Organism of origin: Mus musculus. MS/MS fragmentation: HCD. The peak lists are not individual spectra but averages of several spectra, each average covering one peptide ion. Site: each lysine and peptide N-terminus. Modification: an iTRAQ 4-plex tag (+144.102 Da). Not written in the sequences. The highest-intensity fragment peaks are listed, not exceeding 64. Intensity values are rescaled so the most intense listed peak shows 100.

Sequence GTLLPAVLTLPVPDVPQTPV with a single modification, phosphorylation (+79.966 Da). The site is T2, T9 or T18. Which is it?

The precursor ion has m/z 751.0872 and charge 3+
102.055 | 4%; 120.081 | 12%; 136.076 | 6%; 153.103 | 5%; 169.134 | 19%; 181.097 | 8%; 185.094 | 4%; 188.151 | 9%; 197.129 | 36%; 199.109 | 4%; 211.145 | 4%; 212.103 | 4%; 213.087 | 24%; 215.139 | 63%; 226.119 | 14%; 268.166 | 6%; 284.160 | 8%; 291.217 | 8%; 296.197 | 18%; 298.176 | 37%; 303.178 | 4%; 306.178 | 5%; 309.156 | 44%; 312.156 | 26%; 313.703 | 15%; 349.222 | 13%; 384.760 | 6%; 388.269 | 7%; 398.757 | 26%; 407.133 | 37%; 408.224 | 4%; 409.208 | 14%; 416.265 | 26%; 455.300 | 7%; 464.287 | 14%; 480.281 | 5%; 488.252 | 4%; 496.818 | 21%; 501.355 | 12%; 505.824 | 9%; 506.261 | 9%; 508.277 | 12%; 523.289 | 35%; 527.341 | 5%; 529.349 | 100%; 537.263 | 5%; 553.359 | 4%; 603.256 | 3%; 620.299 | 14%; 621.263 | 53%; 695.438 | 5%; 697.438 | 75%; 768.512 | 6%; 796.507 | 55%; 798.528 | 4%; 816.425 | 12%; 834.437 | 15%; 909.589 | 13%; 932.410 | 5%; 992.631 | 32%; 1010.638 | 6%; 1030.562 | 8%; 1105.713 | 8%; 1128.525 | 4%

site: T18 | peptide: GTLLPAVLTLPVPDVPQT[Phospho]PV. There is a fit between y5 at 621.263, y8 at 932.410 and b9 at 1010.638 and T18, and none between y5 at 621.263, y8 at 932.410 and b9 at 1010.638 and T9. The observation of b4 at 529.349, b6 at 697.438 and b7 at 796.507 is consistent with T18 and inconsistent with T2.

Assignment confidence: very high, 99%
Interpreted peaks:
- internal-PD-CO, 185.094
- y2-H2O, 197.129
- internal-LP, 211.145
- internal-PD, 213.087
- y2, 215.139
- internal-PQ, 226.119
- internal-PAV, 268.166
- y3-H3PO4, 298.176
- b2, 303.178
- internal-VPD, 312.156
- a3, 388.269
- internal-PQT[Phospho], 407.133
- internal-PVPD, 409.208
- b3, 416.265
- a4, 501.355
- internal-PVPDV, 508.277
- y5-H3PO4, 523.289
- b4, 529.349
- internal-PDVPQ, 537.263
- y5-H2O, 603.256
- y5, 621.263
- b6, 697.438
- a7, 768.512
- b7, 796.507
- y8-H3PO4, 834.437
- b8, 909.589
- y8, 932.410
- b9-H2O, 992.631
- b9, 1010.638
- y10-H3PO4, 1030.562
- b10-H2O, 1105.713
- y10, 1128.525